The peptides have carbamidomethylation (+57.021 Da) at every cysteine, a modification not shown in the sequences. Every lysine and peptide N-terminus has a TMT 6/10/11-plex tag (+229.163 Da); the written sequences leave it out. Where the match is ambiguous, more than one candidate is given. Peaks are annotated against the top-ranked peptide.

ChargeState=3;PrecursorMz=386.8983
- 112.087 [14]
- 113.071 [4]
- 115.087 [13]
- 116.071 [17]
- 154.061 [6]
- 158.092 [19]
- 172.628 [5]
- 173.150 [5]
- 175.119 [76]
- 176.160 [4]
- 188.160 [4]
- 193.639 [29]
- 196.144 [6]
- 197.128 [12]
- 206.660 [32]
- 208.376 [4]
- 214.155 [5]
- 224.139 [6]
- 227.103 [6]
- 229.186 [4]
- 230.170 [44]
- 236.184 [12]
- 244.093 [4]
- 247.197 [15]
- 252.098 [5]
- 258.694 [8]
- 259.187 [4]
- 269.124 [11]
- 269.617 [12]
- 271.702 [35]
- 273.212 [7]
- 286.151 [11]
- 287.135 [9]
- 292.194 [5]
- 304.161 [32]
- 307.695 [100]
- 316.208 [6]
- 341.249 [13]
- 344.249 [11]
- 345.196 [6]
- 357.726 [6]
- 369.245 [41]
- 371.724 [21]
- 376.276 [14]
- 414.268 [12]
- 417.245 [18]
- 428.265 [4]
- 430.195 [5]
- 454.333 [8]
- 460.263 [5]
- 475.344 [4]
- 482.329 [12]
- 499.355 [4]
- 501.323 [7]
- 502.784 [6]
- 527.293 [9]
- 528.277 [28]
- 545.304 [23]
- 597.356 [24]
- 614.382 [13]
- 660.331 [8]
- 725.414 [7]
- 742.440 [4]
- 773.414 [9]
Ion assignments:
* 175.119 = y1
* 304.161 = y2
* 417.245 = y3
* 545.304 = y4
* 660.331 = y5
* 773.414 = y6
* 193.639 = b1^2
* 499.355 = b2
* 614.382 = b3
* 307.695 = b3^2
* 742.440 = b4
* 371.724 = b4^2
* 428.265 = b5^2
* 158.092 = y1-NH3
* 286.151 = y2-H2O
* 287.135 = y2-NH3
* 527.293 = y4-H2O
* 528.277 = y4-NH3
* 482.329 = b2-NH3
* 597.356 = b3-NH3
* 725.414 = b4-NH3
* 244.093 = internal DQ
* 112.087 = Imm-R-NH3
* 230.170 = whole tag
Potential peptides:
#1 RLDQLER (confidence 99%)
Mods: only the fixed ones
Formula: C46[13C]4H88N15[15N]O15
Bond coverage: 6 of 6
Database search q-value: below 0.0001
Organism: Homo sapiens
Measured neutral mass: 1157.673 Da
Residues whose order the peaks leave open: none

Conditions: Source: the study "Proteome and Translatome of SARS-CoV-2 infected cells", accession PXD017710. This sample is of Homo sapiens origin. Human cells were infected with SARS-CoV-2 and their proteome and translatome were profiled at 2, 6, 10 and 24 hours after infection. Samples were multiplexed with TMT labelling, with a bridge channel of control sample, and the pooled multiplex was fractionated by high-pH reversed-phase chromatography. The sample: run type: fraction series; material: cells; fraction: 3. The sample was digested using trypsin. The peptide ions were fragmented by HCD; the mass spectrometer was Q Exactive HF.